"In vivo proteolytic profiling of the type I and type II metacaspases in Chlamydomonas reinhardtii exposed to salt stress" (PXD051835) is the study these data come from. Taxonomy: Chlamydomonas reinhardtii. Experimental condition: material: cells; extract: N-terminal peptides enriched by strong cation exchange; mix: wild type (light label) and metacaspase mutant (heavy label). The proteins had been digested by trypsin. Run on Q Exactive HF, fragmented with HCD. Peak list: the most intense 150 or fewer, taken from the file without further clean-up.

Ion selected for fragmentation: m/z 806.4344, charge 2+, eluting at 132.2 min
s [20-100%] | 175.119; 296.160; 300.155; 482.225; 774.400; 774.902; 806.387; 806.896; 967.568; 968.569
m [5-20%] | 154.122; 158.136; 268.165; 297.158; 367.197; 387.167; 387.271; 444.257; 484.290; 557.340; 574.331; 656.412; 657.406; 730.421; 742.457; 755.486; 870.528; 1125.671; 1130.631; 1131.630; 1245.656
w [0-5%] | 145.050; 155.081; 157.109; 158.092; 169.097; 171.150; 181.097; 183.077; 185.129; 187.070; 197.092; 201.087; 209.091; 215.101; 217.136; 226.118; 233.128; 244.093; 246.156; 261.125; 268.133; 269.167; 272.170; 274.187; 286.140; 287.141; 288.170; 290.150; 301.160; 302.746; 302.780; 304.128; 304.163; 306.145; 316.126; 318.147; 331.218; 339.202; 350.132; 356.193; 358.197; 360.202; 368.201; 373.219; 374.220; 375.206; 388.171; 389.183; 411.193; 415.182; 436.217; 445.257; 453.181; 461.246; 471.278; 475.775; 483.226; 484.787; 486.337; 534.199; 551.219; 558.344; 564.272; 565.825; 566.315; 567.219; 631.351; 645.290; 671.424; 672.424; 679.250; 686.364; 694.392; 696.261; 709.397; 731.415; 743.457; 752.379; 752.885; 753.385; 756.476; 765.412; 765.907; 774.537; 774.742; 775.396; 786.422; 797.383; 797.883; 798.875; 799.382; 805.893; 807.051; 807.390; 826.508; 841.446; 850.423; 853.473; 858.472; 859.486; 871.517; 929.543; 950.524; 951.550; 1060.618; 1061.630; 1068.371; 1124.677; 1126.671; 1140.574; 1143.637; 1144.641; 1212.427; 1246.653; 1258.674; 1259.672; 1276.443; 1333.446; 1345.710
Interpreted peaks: 175.12 y1, 274.19 y2, 387.27 y3, 486.34 y4, 671.42 y6, 742.46 y7, 967.57 y9, 484.29 y9^2, 1130.63 y10, 565.83 y10^2, 1245.66 y11, 183.08 b2, 296.16 b3, 367.20 b4, 482.23 b5, 645.29 b6, 157.11 y1-H2O, 158.09 y1-NH3, 475.78 y9-NH3^2, 155.08 a2, 268.17 a3, 339.20 a4, 185.13 AI internal, 187.07 AD internal, 226.12 PQ internal, 233.13 YP-CO internal, 261.13 YP internal, 297.16 PQA internal, 300.16 IAD internal, 350.13 ADY internal, 356.19 ANAV internal, 389.18 YPQ internal, 269.17 a3 13C, 301.16 IAD internal 13C, 368.20 b4 13C, 483.23 b5 13C, 484.79 y9^2 13C, 672.42 y6 13C, 743.46 y7 13C, 968.57 y9 13C, 1131.63 y10 13C, 1246.65 y11 13C
Interpretation: [Gln->pyro-Glu]-QAIADYPQANAVLVR (confidence 99%)
Mods: cyclisation to pyroglutamate on the N-terminus
Elemental formula: C72H114N20O22
Matched intensity: 42%
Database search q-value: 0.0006
Source protein: Probable bifunctional methylthioribulose-1-phosphate dehydratase/enolase-phosphatase E1 (CHLRE_01g016528v5, A0A2K3E5R9)
Residues: 165-179
Neutral mass: 1610.854 Da
Order not fixed by the main ion series: Q1-A2, P7-Q8, N10-A11